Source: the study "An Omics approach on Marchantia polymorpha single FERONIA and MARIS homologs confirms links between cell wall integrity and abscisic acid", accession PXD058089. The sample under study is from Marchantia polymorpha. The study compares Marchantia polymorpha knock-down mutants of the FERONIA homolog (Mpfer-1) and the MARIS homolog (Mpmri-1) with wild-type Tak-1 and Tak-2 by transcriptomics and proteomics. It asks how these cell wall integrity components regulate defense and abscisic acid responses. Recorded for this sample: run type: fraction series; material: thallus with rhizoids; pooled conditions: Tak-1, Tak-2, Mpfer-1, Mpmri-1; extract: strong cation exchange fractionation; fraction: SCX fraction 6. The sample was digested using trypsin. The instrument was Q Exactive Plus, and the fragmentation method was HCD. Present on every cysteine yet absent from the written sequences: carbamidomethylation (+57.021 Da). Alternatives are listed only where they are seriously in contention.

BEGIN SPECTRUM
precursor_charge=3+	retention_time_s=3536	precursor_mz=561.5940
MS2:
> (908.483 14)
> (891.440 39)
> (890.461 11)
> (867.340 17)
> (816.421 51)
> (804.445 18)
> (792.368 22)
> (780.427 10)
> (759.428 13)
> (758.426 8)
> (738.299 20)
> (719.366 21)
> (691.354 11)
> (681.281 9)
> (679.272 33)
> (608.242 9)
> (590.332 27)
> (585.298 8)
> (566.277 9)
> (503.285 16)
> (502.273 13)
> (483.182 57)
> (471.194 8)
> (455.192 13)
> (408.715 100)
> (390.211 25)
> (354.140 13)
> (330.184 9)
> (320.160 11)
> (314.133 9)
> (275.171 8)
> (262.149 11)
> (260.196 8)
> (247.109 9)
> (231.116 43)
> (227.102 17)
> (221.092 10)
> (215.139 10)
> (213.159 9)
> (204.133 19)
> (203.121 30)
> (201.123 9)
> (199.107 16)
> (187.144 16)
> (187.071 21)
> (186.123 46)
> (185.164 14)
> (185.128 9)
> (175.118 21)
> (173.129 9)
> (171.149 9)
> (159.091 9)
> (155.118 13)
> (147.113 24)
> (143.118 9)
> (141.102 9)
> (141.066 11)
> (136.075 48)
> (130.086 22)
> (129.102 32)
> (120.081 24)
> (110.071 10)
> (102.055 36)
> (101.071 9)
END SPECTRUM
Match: DTHEPTGEPESLWGK
Est. probability: 99%
Next best: -
Modified residues: none
Mass error: +1.1 ppm
Bond coverage: 10 of 14
Protein match: RNA helicase (AXG93_1130s1780, A0A176VG96)
Position in protein: 35-49
Taxon: Marchantia polymorpha
Precursor neutral mass: 1681.760 Da
Fragment assignments: immonium E at 102.055; immonium H at 110.071; y1-H2O+ at 129.102; y1-NH3+ at 130.086; y1+ at 147.113; immonium W at 159.091; y2-H2O+ at 186.123; y2+ at 204.133; int. PES at 314.133; b3+ at 354.140; y3+ at 390.211; y7++ at 408.715; b4+ at 483.182; y5+ at 590.332; b6+ at 681.281; y6+ at 719.366; b7+ at 738.299; y7+ at 816.421; b8+ at 867.340
Probably co-isolated: YGVLAEVASSK (2+, m/z 562.30): b2+ at 221.092; b3+ at 320.160; y7+ at 691.354; y8+ at 804.445; b9+ at 890.461